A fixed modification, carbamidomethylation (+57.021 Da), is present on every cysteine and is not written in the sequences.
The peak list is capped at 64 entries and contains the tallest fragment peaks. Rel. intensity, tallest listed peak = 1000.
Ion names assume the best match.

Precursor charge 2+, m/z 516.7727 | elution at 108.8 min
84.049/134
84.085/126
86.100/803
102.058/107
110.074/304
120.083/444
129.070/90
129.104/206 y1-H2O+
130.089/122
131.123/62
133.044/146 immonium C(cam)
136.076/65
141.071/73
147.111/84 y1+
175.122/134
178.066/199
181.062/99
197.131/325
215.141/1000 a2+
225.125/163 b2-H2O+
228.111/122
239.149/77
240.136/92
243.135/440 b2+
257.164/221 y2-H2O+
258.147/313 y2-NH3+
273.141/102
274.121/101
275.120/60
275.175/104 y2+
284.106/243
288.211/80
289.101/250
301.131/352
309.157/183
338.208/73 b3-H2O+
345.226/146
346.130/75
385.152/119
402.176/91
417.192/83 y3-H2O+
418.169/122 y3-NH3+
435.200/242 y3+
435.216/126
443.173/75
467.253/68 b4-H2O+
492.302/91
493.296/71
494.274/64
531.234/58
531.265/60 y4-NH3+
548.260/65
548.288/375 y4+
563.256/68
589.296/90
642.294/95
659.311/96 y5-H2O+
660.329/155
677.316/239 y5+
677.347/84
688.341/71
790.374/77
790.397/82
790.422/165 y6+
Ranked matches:
- ELLELCQK, 0.99
PTMs: only the fixed ones | Chemical formula: C44H77N11O15S | Precursor error: -1.2 ppm | Intensity explained: 39% | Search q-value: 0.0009 | Protein's organism: Helicobacter pylori | Stretches of unproven order: E1-L2

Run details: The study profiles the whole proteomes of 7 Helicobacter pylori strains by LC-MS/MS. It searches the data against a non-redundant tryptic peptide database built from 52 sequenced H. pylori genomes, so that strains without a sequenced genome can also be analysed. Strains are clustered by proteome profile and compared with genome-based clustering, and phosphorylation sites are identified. Sample details: organism: Helicobacter pylori. Digest: trypsin.